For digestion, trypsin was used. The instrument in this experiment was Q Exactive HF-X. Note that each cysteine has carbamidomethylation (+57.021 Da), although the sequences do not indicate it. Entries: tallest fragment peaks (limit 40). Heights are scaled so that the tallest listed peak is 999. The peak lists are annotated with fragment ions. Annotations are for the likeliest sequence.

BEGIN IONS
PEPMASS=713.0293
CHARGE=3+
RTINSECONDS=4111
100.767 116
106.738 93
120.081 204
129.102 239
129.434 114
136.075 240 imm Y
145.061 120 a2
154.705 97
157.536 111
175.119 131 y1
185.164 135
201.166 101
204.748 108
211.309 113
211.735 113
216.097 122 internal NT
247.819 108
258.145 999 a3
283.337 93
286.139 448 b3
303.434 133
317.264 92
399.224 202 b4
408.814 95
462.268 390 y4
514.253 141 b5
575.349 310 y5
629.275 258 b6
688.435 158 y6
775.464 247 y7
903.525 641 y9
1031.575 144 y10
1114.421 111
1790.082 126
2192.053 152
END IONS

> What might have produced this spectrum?
GDLLDDYVNTQGASLLSLSR - very strong, 99%

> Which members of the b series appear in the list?
b3, b4, b5 and b6.

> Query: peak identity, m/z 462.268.
m/z 462.268 is assigned as y4, that is, the last 4 residues (SLSR), charge 1+.

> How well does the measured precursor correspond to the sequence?
Theory gives m/z 713.0306; the error is then -1.8 ppm.

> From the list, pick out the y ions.
y1, y4, y5, y6, y7, y9 and y10.